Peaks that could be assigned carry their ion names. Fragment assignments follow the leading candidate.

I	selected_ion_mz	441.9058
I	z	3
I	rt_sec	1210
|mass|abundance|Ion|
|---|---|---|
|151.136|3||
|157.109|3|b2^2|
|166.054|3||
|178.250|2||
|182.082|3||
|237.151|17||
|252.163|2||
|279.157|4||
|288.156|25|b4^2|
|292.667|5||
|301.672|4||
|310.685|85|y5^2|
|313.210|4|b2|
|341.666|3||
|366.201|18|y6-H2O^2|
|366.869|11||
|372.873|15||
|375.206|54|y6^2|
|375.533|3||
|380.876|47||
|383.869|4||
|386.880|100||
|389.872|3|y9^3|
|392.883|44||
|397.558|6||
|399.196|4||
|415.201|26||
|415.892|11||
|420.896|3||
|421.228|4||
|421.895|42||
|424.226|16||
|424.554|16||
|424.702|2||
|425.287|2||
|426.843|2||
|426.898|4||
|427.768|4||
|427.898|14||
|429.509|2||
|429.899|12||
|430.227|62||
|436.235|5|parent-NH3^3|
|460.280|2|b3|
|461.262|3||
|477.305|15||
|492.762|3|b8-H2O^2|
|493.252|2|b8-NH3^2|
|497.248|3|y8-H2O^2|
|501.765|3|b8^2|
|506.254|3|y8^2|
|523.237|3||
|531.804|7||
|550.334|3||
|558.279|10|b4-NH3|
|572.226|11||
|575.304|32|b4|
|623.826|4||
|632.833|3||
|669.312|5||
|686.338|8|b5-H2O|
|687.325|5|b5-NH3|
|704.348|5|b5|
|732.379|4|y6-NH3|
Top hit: RRFDEARARF
Reliability: 0.98
Lower-ranked matches: n/a
Modified residues: none
Molecular formula: C57H90N22O15
Mass error: -0.0 ppm
Intensity explained: 33%
Bonds covered: 6 of 9
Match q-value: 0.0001
From protein: Protein kinase C eta type (PRKCH, P24723)
Species: Homo sapiens
Precursor neutral mass: 1322.696 Da
Order not fixed by the main ion series: A6-A8, R9-F10

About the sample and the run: The material is from Homo sapiens. Experimental condition: material: CD34-enriched hematopoietic progenitor cells from mobilized blood; clinical group: benign (no hematological malignancy); extract: HLA class I peptides (W6/32 immunoaffinity); method: nano-LC-MS/MS, Orbitrap Fusion Lumos, CID, positive. No digest: the peptides were measured without adding a protease. The spectra were recorded with CID fragmentation.